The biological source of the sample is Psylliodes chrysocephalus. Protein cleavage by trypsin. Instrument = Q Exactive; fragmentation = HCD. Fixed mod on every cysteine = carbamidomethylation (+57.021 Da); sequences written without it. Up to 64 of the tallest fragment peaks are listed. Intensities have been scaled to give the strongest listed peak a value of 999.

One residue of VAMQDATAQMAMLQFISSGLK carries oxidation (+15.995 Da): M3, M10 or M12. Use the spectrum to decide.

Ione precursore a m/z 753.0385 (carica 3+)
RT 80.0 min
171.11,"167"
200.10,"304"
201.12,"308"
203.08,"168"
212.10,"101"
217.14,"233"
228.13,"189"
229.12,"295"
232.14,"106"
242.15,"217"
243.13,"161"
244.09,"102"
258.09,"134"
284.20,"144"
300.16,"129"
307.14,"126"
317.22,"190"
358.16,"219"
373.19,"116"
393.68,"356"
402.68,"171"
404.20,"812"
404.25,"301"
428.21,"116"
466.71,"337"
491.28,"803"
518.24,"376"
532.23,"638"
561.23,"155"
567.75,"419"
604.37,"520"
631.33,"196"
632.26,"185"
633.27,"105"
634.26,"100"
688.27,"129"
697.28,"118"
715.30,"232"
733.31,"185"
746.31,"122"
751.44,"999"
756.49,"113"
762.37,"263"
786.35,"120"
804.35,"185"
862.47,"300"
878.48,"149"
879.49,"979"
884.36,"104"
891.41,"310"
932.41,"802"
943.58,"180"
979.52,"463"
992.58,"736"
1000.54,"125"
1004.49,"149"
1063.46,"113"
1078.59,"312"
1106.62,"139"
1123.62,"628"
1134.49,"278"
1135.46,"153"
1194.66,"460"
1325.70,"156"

Judged by b8 at 804.35, b9 at 932.41 and y12 at 1325.70, the fit is to M3 and not to M10. When tested against b9 at 932.41, y10 at 1123.62 and y11 at 1194.66, the placement at M3 holds and the placement at M12 does not. VAM(+15.99)QDATAQMAMLQFISSGLK, with M3 as the site.

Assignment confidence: 99%
Annotated peaks: 751.44 = y7; 879.49 = y8; 491.28 = y5; 932.41 = b9; 992.58 = y9; 1123.62 = y10; 604.37 = y6; 1194.66 = y11; 201.12 = internal IS; 200.10 = internal AQ; 404.25 = y4; 862.47 = y8-NH3; 1134.49 = b11; 715.30 = b7-H2O; 242.15 = internal LQ; 317.22 = y3; 804.35 = b8; 203.08 = internal MA; 171.11 = b2; 1325.70 = y12; 561.23 = b5; 786.35 = b8-H2O; 373.19 = internal MLQ; 1063.46 = b10; 244.09 = internal QD